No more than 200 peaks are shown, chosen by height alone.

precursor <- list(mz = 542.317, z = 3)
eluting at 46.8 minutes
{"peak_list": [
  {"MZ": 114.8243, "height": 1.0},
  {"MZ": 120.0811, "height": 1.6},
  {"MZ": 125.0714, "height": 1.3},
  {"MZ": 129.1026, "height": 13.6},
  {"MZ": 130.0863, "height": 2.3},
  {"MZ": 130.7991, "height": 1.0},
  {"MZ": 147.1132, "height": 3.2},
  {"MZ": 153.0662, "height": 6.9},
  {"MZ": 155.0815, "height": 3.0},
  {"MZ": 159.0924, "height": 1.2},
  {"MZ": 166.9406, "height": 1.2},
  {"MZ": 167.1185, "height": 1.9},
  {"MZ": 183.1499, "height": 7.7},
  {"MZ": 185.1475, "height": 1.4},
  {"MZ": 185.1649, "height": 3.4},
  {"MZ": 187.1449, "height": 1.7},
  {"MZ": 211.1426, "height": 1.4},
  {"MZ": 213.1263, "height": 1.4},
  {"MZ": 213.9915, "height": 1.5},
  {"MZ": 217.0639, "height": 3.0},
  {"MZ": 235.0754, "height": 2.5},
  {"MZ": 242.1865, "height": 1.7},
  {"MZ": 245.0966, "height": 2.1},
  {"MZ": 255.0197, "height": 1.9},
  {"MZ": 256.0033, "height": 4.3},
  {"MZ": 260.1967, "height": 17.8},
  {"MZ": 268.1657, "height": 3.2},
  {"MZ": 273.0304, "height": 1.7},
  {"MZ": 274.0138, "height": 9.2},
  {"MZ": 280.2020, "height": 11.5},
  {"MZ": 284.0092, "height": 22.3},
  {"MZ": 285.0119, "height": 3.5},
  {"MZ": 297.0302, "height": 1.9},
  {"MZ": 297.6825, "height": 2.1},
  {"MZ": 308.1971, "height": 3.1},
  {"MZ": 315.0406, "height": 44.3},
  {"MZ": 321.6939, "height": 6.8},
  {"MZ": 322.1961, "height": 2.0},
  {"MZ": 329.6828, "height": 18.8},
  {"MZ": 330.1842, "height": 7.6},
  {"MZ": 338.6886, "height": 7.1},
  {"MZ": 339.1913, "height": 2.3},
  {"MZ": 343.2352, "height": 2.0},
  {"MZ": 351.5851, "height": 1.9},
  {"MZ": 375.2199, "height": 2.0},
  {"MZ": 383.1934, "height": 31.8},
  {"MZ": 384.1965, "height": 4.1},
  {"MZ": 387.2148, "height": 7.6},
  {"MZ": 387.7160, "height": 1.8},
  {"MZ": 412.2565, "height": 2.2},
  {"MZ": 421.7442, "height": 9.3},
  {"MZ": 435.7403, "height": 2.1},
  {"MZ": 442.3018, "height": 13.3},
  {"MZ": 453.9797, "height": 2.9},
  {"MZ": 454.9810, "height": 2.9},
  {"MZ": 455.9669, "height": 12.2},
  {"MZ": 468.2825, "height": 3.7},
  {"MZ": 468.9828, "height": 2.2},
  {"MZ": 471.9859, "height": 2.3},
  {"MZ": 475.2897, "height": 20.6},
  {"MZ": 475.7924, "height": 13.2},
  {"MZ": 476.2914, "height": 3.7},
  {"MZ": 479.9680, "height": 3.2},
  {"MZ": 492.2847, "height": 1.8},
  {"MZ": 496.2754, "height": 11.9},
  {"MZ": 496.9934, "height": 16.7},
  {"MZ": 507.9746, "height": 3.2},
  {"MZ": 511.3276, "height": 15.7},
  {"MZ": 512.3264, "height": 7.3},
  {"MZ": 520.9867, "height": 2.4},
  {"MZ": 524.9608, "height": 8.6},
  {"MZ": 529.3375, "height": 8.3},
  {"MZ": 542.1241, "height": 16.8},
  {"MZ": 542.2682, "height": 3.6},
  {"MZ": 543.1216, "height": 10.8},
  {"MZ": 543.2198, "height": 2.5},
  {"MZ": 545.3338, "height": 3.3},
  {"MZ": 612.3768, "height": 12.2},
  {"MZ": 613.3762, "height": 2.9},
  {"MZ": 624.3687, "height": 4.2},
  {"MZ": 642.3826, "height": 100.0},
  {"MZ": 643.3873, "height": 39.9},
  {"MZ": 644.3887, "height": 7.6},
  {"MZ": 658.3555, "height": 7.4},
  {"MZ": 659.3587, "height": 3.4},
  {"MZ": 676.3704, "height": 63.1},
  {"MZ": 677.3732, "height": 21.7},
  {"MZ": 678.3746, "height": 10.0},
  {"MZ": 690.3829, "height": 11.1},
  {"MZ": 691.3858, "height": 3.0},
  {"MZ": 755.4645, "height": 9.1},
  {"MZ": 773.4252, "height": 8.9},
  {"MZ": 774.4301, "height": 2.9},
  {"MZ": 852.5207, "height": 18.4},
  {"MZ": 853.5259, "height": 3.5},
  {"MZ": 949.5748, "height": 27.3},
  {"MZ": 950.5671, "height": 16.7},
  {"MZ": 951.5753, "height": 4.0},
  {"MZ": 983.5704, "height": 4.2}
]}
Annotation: 147.11: y1 | 260.20: y2 | 375.22: y3 | 545.33: y5 | 642.38: y6 | 321.69: y6^2+ | 755.46: y7 | 852.52: y8 | 949.57: y9 | 475.29: y9^2+ | 343.24: b3 | 442.30: b4 | 529.34: b5 | 676.37: b6 | 338.69: b6^2+ | 773.43: b7 | 387.21: b7^2+ | 435.74: b8^2+ | 983.57: b9 | 492.28: b9^2+ | 129.10: y1-H2O | 130.09: y1-NH3 | 242.19: y2-H2O | 624.37: y6-H2O | 213.13: b2-NH3 | 511.33: b5-H2O | 658.36: b6-H2O | 329.68: b6-H2O^2+ | 520.99: precursor-CH4SO^3+ | 155.08: internal-PG | 183.15: internal-PL-CO | 211.14: internal-PL | 217.06: internal-SM(ox)-H2O | 235.08: internal-SM(ox) | 245.10: internal-M(ox)P | 268.17: internal-LPG | 308.20: internal-PPL | 383.19: internal-PGLD | 496.28: internal-PGLDL | 322.20: y6^2+ iso1 | 330.18: b6-H2O^2+ iso1 | 339.19: b6^2+ iso1 | 384.20: internal-PGLD iso1 | 387.72: b7^2+ iso1 | 475.79: y9^2+ iso1 | 476.29: y9^2+ iso2 | 512.33: b5-H2O iso1 | 643.39: y6 iso1 | 644.39: y6 iso2 | 659.36: b6-H2O iso1 | 677.37: b6 iso1 | 678.37: b6 iso2 | 774.43: b7 iso1 | 853.53: y8 iso1
Rank 1: KTLVSM(ox)PPLPGLDLK
How sure: very strong, 99%
PTMs: oxidation on M6
Protein's organism: Homo sapiens
Precursor neutral mass: 1623.929 Da
Order taken from the database: K1-L3, G11-L12

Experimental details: Sample from Homo sapiens. Cleavage enzyme: trypsin. Frag. method: HCD.